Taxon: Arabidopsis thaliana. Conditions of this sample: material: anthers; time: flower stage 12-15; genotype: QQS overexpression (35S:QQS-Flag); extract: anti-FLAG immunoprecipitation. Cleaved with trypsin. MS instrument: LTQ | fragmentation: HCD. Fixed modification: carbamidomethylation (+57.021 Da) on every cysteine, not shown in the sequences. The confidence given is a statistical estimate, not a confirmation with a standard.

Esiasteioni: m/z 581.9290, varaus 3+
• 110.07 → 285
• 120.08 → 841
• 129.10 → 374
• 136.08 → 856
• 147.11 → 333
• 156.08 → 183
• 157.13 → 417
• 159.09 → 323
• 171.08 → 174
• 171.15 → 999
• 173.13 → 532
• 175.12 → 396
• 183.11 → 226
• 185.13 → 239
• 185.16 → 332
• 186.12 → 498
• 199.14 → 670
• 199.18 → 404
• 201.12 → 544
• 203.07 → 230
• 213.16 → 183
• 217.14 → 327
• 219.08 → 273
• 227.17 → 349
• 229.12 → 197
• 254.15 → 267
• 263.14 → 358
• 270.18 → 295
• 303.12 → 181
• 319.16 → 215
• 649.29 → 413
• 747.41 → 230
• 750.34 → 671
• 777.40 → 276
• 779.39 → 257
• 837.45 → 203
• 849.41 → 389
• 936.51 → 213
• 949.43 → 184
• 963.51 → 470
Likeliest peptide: SDDSVDYIVTGSWGDK
Certainty: 90%
PTMs: none
Elemental formula: C75H110N18O30
Monoisotopic mass: 1742.7635 Da
Mass error: +0.9 ppm
Matched intensity: 26%
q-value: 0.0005
Measured neutral mass: 1742.765 Da
Peak identities: y1-H2O 129.10; imm Y 136.08; y1 147.11; imm W 159.09; b2 203.07; y3 319.16; y6 649.29; y7 750.34; y8 849.41